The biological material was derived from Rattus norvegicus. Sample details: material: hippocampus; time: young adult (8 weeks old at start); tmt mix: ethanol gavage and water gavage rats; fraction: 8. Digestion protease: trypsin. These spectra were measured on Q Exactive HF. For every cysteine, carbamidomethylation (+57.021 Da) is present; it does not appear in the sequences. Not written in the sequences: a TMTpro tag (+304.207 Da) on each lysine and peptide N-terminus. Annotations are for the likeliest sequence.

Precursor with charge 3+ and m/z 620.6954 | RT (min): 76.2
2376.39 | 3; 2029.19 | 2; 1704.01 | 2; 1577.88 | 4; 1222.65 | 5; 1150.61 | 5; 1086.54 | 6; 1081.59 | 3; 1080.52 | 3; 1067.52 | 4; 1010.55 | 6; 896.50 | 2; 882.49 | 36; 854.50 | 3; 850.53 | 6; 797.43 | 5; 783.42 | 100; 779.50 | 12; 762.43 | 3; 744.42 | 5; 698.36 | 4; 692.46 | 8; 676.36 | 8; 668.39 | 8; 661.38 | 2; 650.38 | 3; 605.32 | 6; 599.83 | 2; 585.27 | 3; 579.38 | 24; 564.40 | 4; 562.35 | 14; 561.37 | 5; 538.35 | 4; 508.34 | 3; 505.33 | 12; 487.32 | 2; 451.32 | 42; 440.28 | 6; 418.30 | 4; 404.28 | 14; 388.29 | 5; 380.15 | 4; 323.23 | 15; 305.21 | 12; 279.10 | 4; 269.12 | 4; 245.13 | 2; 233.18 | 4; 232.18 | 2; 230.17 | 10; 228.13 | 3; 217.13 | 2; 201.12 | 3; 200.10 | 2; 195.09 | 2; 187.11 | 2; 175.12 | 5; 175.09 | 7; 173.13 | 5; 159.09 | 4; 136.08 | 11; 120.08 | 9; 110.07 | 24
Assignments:
451.32 → y1+
579.38 → y2+
692.46 → y3+
779.50 → y4+
850.53 → y5+
404.28 → b1+
505.33 → b2+
668.39 → b3+
783.42 → b4+
882.49 → b5+
1010.55 → b6+
1081.59 → b7+
561.37 → y2-H2O+
562.35 → y2-NH3+
487.32 → b2-H2O+
650.38 → b3-H2O+
1150.61 → b8-H2O+
854.50 → a5+
173.13 → int(SL-CO)
200.10 → int(QA)
201.12 → int(SL)
228.13 → int(VQ)
279.10 → int(YD)
380.15 → int(TYD)
136.08 → Imm-Y
305.21 → tag ion
Top candidate: VTYDVQASLQK, almost certain, 99%
Molecular formula: C71[13C]14H140N16[15N]4O25
Explained intensity: 65%
Protein: AP-3 complex subunit delta-1 (Ap3d1, F7F0K5)
Organism: Rattus norvegicus
Precursor neutral mass: 1859.064 Da
Order not fixed by the main ion series: none